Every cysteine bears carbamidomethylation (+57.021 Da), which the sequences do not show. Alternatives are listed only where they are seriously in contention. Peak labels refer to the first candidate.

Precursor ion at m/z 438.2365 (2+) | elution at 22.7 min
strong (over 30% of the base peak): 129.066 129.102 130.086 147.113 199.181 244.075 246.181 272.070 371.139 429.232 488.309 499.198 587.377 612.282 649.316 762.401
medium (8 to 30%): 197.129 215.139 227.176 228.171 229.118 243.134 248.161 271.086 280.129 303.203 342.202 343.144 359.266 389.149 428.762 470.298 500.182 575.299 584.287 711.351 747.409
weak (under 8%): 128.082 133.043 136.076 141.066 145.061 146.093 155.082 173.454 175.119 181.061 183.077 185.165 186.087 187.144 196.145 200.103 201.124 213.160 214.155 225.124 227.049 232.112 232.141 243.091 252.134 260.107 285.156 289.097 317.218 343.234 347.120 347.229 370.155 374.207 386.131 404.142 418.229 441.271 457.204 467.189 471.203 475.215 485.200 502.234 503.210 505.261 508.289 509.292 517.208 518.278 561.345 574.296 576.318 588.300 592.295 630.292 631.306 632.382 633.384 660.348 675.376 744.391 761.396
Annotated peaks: y1 = 147.113, y2 = 246.181, y3 = 359.266, y4 = 488.309, y5 = 587.377, y6 = 747.409, y6^2+ = 374.207, b2 = 289.097, b4 = 517.208, b5 = 630.292, y1-18 = 129.102, y1-17 = 130.086, y2-18 = 228.171, y4-18 = 470.298, b2-18 = 271.086, b2-17 = 272.070, b3-18 = 370.155, b3-17 = 371.139, b4-18 = 499.198, b4-17 = 500.182, b5-18 = 612.282, b6-18 = 711.351, p-18^2+ = 429.232, int. IV-28 = 185.165, int. VE-28 = 201.124, int. IV = 213.160, int. EI-28 = 215.139, int. EI-18 = 225.124, int. VE = 229.118, int. CV-28 = 232.112, int. EI = 243.134, int. CV = 260.107, int. VEI = 342.202, int. CVE = 389.149, int. VEIV = 441.271, int. CVEI = 502.234, immonium C(cam) = 133.043
Top hit: QCVEIVK
Probability: 99%
Mods: only the fixed ones
Chemical formula: C37H66N10O12S
Theoretical neutral mass: 874.4582 Da
Error: +0.2 ppm
Source protein: Glutamate synthase [NADPH] small chain (gltD, A0AA86AK23)
Location: 370-376
Neutral mass: 874.458 Da
Order taken from the database: none

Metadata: The study's record names Sulfurospirillum multivorans and Sulfurospirillum cavolei NBRC 109482. The protein sample was treated with trypsin for digestion. Which instrument and fragmentation? Orbitrap Fusion and HCD.